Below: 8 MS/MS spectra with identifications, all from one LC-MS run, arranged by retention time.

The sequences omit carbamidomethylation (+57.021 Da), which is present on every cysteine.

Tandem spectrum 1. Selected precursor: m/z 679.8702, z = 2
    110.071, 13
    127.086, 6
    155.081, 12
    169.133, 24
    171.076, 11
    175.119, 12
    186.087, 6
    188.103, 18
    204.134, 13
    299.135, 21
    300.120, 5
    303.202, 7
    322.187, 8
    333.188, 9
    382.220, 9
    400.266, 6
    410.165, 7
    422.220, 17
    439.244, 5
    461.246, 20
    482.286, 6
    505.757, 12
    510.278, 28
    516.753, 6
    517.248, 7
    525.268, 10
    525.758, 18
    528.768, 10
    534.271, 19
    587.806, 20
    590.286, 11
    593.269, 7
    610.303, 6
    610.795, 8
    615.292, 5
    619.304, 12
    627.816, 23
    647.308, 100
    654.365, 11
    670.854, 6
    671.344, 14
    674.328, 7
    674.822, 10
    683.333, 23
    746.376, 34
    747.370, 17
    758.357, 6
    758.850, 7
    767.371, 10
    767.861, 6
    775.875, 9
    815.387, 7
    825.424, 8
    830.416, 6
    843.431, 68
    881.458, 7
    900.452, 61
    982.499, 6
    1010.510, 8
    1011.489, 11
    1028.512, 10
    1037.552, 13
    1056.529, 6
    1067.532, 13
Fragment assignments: {"y2 +GK": 204.134, "y3 +V": 303.202, "y9": 881.458, "y11 +GV": 1037.552, "y12++ +H": 587.806, "b3 +LAH": 322.187, "b11": 1056.529, "b11++": 528.768, "prec-H2O++": 670.854, "immonium H": 110.071}
Ranking:
#1 LAHGVNHAAGQVGK, probability 90%

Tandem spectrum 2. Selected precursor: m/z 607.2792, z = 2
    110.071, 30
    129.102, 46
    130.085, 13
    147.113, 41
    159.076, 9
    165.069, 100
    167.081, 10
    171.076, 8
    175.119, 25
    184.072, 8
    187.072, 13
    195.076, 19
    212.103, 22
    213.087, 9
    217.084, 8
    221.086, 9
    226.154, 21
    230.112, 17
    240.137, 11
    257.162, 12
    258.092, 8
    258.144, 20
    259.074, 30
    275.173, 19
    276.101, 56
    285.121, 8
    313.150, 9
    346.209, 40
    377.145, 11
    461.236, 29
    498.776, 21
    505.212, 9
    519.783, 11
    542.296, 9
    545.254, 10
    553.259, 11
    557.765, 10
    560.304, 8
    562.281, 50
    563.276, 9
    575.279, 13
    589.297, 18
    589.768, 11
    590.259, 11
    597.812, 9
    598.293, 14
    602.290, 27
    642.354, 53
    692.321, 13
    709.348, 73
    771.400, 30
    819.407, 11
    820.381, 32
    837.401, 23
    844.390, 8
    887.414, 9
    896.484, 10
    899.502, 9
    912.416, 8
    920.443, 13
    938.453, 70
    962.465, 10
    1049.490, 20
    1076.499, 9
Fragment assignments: {"y1 +K": 147.113, "y2 +Q": 275.173, "y3 +A": 346.209, "y4 +D": 461.236, "y5 +T": 562.281, "y6 +F": 709.348, "y7 +Q": 837.401, "y8 +T": 938.453, "b2 +M[Oxidation]Q": 276.101, "b3 +T": 377.145, "b4 +Q": 505.212, "y1-H2O": 129.102, "y1-NH3": 130.085, "y2-H2O": 257.162, "y2-NH3": 258.144, "y5-NH3": 545.254, "y6-NH3": 692.321, "y7-H2O": 819.407, "y7-NH3": 820.381, "y8-H2O": 920.443, "y9-NH3": 1049.490, "b2-CH4SO": 212.103, "b2-H2O": 258.092, "b2-NH3": 259.074, "b3-CH4SO": 313.150, "prec-CH4SO++": 575.279, "DA-CO internal": 159.076, "DA internal": 187.072, "TD internal": 217.084, "QT internal": 230.112}
Ranking:
#1 M[Oxidation]QTQFTDAQK, probability 99%

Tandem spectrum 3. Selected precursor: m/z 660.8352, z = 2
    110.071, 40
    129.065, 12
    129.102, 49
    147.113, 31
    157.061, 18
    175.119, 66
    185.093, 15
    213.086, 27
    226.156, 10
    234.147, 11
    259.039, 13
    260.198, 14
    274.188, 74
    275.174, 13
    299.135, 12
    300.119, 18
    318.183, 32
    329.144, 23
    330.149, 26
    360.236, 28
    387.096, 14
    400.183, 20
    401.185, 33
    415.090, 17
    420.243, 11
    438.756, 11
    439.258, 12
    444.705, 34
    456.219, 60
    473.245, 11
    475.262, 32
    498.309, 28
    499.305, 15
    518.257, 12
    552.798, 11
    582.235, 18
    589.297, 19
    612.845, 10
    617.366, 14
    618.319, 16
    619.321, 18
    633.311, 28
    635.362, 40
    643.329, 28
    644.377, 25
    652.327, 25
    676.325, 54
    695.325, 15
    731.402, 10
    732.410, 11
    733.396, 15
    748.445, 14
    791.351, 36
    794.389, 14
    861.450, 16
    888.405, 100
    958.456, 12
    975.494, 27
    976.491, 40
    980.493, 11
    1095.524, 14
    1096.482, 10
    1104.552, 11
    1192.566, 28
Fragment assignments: {"y1 +K": 147.113, "y5": 582.235, "y6 +I": 695.325, "y7 +V": 794.389, "y9 +SV": 980.493, "y10 +D": 1095.524, "y11 +P": 1192.566, "b2 +KP": 226.156, "y1-H2O": 129.102, "prec-NH3++": 652.327}
Ranking:
#1 KPDSVVISCGMK, probability 90%

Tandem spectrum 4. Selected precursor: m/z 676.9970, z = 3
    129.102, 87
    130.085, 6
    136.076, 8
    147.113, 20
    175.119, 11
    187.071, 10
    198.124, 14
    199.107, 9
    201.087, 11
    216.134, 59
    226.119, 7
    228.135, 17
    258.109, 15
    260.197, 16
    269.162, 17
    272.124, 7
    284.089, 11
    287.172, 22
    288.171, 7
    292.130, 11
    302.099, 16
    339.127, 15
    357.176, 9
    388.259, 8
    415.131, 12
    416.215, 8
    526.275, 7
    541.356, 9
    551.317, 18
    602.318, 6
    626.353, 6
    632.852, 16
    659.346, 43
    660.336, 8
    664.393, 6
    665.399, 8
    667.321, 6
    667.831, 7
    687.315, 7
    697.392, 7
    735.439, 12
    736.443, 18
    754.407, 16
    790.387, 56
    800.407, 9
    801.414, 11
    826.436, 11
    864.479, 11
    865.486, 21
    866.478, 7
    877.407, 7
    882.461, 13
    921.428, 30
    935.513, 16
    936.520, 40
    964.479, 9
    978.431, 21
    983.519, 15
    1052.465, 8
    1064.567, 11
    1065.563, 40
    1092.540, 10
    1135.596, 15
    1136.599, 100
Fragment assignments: {"y1 +K": 147.113, "y6": 626.353, "y7 +A": 697.392, "y8 +E": 826.436, "y10++ +PQ": 526.275, "b6": 687.315, "b9 +YGA": 978.431, "y1-H2O": 129.102, "y1-NH3": 130.085, "immonium Y": 136.076}
Ranking:
#1 LFSSHDYGAPQEATLGAHK, probability 90%
Probable co-eluting peptide: SKAEAEALYQIK, 2+, precursor 675.87. Ions: b2 216.134, y2 260.197, b3 287.172, b4 416.215, y4 551.317, y6 735.439, b8 800.407, y7 864.479, y8 935.513, y10 1135.596

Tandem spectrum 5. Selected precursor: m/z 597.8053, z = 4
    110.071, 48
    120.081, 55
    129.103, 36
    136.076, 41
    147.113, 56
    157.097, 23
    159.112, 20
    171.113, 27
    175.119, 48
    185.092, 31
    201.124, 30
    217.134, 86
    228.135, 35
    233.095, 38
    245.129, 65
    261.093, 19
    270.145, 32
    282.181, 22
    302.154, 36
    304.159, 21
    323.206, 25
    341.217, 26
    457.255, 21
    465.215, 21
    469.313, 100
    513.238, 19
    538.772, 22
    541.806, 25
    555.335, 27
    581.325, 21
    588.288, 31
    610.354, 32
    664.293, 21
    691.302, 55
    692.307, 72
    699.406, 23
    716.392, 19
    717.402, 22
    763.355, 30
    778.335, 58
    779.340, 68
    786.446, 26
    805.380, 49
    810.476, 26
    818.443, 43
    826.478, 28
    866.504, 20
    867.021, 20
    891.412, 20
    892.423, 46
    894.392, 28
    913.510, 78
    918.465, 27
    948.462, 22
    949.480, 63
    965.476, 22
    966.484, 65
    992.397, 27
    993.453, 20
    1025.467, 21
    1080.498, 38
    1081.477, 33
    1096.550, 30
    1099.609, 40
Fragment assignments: {"y1 +K": 147.113, "y4 +PPK": 469.313, "y7 +TQQ": 826.478, "y8 +S": 913.510, "y8++": 457.255, "y10 +SV": 1099.609, "b2 +ME": 261.093, "y1-H2O": 129.103, "a2": 233.095, "PPK internal": 323.206, "immonium H": 110.071, "immonium F": 120.081}
Ranking:
#1 METTHSFGTPSISVSTQQPPKK, probability 90%

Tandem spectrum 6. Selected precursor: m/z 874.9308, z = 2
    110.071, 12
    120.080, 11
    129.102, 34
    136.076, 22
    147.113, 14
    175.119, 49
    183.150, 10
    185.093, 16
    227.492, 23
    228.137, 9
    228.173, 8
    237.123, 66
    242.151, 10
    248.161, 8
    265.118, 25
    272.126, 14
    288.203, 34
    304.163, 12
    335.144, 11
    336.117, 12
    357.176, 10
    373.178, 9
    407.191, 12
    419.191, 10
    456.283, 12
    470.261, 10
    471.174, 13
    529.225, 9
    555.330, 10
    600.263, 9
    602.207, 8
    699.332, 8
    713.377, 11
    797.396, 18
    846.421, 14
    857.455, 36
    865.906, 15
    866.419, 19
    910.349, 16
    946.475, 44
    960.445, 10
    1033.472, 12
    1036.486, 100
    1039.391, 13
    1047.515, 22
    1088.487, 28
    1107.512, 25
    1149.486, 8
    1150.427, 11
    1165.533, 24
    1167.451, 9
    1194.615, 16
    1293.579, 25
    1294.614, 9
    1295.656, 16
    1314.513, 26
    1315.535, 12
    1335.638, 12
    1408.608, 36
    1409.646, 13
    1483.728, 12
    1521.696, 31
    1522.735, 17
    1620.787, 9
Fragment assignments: {"y1 +R": 175.119, "y2 +C": 335.144, "y8": 1036.486, "y9 +E": 1165.533, "y10 +Q": 1293.579, "y11 +D": 1408.608, "y12 +L": 1521.696, "y13 +V": 1620.787, "b2 +KV": 228.173, "b4 +LD": 456.283, "b6 +QE": 713.377, "prec-NH3++": 866.419, "LDQ internal": 357.176, "immonium F": 120.080}
Ranking:
#1 KVLDQEPSFLQECR, probability 99%

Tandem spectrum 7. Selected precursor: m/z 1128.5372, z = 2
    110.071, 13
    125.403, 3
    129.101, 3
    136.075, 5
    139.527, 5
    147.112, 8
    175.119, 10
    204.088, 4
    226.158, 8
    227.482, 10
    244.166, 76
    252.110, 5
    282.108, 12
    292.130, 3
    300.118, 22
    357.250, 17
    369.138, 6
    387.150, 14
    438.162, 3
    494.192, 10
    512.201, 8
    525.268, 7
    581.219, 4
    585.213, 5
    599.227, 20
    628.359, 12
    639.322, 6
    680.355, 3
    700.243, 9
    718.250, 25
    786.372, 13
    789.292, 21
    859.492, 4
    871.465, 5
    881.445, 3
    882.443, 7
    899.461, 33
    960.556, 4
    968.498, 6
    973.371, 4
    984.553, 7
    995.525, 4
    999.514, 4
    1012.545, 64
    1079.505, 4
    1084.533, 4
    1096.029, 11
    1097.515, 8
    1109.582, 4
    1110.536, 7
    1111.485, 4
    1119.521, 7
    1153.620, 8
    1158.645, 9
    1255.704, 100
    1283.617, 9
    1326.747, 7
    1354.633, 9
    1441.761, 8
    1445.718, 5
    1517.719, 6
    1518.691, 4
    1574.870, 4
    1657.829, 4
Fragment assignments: {"y1 +K": 147.112, "y2 +P": 244.166, "y3 +I": 357.250, "y7": 859.492, "y8 +T": 960.556, "y10 +PT": 1158.645, "y11 +P": 1255.704, "y11++": 628.359, "y12 +A": 1326.747, "y13 +D": 1441.761, "y15 +SE": 1657.829, "b5": 512.201, "b6 +S": 599.227, "y1-H2O": 129.101, "b3-H2O": 292.130, "b5-H2O": 494.192, "b6-H2O": 581.219, "prec-H2O++": 1119.521, "PSD-H2O internal": 282.108, "PSD internal": 300.118, "PSDS internal": 387.150, "PPTTQ internal": 525.268}
Ranking:
#1 [Gln->pyro-Glu]-QTPSDSSEDAPPTTQNFIIPK, probability 98%

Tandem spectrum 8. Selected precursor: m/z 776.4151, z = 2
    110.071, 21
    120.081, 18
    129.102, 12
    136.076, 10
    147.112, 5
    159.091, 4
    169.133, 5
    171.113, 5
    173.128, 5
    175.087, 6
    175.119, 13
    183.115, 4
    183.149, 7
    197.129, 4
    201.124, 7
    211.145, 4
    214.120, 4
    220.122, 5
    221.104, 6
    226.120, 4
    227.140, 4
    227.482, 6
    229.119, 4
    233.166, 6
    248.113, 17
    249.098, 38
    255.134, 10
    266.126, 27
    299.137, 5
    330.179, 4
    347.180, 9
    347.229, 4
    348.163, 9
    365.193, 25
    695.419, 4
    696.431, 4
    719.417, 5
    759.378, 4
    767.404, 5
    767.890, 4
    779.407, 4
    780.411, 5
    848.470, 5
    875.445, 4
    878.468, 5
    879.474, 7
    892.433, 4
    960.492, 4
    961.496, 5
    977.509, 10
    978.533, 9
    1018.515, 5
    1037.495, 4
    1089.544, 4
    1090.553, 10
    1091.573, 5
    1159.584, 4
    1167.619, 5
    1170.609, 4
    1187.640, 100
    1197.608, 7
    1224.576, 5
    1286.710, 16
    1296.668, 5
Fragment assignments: {"y1 +R": 175.119, "y6": 719.417, "y7 +E": 848.470, "y8 +E": 977.509, "y10 +PL": 1187.640, "y11 +V": 1286.710, "b2 +QH": 266.126, "b3 +V": 365.193, "y8-NH3": 960.492, "y10-NH3": 1170.609, "b2-H2O": 248.113, "b2-NH3": 249.098, "b3-H2O": 347.180, "b3-NH3": 348.163, "prec-H2O++": 767.404, "VP-CO internal": 169.133, "VA internal": 171.113, "PL-CO internal": 183.149, "VP internal": 197.129, "PL internal": 211.145, "immonium H": 110.071, "immonium F": 120.081}
Ranking:
#1 QHVPLEEFVANLR, probability 99%

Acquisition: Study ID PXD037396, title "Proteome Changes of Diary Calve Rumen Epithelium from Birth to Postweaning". Sampled organism(s): Bos taurus. Sample details: strain: Holstein; material: rumen epithelium. Cleavage enzyme: trypsin. MS2 spectra: HCD, acquired on Q Exactive HF.